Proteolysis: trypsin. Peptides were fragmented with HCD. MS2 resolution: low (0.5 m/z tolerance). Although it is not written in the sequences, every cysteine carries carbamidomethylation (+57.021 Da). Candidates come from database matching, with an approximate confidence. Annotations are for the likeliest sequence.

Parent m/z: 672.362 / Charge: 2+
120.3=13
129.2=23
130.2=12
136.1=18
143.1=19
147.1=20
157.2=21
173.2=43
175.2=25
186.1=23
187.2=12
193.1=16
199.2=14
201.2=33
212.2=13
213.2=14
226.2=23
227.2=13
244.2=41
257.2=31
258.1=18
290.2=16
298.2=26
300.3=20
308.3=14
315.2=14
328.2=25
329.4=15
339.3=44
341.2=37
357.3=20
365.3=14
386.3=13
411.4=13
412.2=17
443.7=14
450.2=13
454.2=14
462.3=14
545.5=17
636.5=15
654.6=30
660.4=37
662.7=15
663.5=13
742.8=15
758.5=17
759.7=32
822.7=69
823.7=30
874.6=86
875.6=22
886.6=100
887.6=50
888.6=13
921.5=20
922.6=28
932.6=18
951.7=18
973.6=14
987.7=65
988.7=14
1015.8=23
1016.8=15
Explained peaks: 147.1 y1, 545.5 y5, 660.4 y6, 759.7 y7, 874.6 y8, 987.7 y9, 157.2 b2, 244.2 b3, 357.3 b4, 226.2 b3-H2O, 339.3 b4-H2O, 129.2 a2 or y1-H2O, 875.6 y8 isotope, 988.7 y9 isotope
Best candidate: GVSLIDVDGNQVK (prob. 98%)
Explained intensity: 30% | Bond coverage: 8 of 12 | Species: Deinococcus radiodurans | Observed mass: 1342.709 Da